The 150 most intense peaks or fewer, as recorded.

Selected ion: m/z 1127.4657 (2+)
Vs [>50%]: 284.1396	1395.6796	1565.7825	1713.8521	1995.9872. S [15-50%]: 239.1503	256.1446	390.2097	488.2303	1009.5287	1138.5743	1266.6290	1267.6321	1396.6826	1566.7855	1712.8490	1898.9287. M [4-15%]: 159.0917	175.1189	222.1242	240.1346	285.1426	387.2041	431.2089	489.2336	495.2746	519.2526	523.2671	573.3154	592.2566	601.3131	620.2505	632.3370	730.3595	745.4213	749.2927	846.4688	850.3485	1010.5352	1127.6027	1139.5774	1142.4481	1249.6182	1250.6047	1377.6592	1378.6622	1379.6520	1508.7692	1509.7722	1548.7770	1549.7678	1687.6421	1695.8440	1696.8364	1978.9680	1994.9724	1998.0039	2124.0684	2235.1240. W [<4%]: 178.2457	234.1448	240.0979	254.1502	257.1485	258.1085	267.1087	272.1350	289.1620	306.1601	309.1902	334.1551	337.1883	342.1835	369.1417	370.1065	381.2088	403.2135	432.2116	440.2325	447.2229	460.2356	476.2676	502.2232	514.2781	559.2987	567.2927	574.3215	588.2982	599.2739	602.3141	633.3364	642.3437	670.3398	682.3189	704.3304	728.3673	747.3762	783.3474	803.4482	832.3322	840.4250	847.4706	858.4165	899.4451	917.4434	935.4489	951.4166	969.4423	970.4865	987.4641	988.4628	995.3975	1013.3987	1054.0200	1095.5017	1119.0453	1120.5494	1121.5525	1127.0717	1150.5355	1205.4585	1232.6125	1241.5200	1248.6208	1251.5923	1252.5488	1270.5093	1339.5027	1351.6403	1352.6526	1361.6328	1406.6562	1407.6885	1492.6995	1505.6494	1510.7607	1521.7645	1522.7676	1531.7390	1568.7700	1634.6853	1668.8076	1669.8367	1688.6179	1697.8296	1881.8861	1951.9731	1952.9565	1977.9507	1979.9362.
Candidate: C[Pyro-carbamidomethyl]EPLHETYEQC[Carbamidomethyl]AADWFSK (40%); alternatively other (60%)
Neutral mass: 2252.917 Da
Peak labels: 234.1448 y2+, 381.2088 y3+, 567.2927 y4+, 682.3189 y5+, 1241.5200 y10+, 1505.6494 y12+, 1634.6853 y13+, 370.1065 b3+, 620.2505 b5+, 749.2927 b6+, 850.3485 b7+, 1013.3987 b8+, 1142.4481 b9+, 1270.5093 b10+, 1687.6421 b14+, 832.3322 b7-H2O+, 995.3975 b8-H2O+, 592.2566 a5+, 159.0917 imm. W

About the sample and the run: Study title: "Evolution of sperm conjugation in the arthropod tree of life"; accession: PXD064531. Sample conditions: organism: Cuerna striata; material: spermatostyles (pooled from several males); extract: SDS-PAGE gel slice, in-gel tryptic digest; fraction: gel slice 4. Digestion protease: trypsin. The instrument was Orbitrap Fusion Lumos.